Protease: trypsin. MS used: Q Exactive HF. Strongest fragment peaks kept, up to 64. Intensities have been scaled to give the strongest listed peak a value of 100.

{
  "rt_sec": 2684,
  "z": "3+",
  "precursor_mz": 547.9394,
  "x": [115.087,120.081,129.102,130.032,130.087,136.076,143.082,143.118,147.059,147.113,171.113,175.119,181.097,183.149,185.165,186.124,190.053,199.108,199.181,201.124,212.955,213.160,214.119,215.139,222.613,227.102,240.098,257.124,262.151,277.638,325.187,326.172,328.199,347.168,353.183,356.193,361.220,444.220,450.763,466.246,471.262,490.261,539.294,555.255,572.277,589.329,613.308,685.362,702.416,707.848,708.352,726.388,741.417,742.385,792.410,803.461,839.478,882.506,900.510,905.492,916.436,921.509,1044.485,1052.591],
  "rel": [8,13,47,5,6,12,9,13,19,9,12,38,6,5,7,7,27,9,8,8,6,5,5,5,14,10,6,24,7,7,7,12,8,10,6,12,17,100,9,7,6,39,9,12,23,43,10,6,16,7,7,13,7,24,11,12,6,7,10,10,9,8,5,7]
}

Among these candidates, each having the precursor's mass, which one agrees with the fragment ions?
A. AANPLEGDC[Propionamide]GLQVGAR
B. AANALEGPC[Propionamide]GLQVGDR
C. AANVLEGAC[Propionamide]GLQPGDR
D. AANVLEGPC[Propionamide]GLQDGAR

Answer C: AANVLEGAC[Propionamide]GLQPGDR. The counts of b and y ions that match are 3 for A, 4 for B, 12 for C and 5 for D.

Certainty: 0.99
Annotation: 175.119 y(1) | 347.168 y(3) | 444.220 y(4) | 222.613 y(4)^2+ | 572.277 y(5) | 685.362 y(6) | 742.385 y(7) | 916.436 y(8) | 1044.485 y(10) | 143.082 b(2) | 257.124 b(3) | 356.193 b(4) | 555.255 y(5)-NH3 | 277.638 y(5)-H2O^2+ | 240.098 b(3)-NH3 | 115.087 a(2) | 328.199 a(4)